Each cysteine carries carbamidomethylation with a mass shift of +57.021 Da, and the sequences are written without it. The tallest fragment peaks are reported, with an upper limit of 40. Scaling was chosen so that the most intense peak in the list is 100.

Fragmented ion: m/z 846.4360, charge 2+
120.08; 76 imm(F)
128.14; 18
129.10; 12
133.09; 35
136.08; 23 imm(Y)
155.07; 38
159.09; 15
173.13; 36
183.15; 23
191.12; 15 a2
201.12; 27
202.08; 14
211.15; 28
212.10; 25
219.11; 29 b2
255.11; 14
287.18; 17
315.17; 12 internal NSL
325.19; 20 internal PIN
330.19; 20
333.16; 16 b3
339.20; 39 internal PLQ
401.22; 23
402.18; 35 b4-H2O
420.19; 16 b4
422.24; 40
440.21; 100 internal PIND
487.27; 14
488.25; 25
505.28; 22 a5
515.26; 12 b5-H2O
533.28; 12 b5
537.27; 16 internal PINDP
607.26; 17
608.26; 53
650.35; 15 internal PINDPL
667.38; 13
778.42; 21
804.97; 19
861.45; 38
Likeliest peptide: FANSLPINDPLQTVY
ID confidence: likely, 70%
Other possibilities: none
Observed mass: 1690.857 Da

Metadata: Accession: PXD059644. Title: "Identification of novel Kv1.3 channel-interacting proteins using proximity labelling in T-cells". Species of origin: Homo sapiens. Sample conditions: strain: Jurkat clone E6-1; material: cells; medium: RPMI-1640 with 10% FBS. The sample was digested using trypsin. Spectrometer: Q Exactive. The peak lists were processed by MaxQuant, which moves fragments of known charge to their 1+ m/z.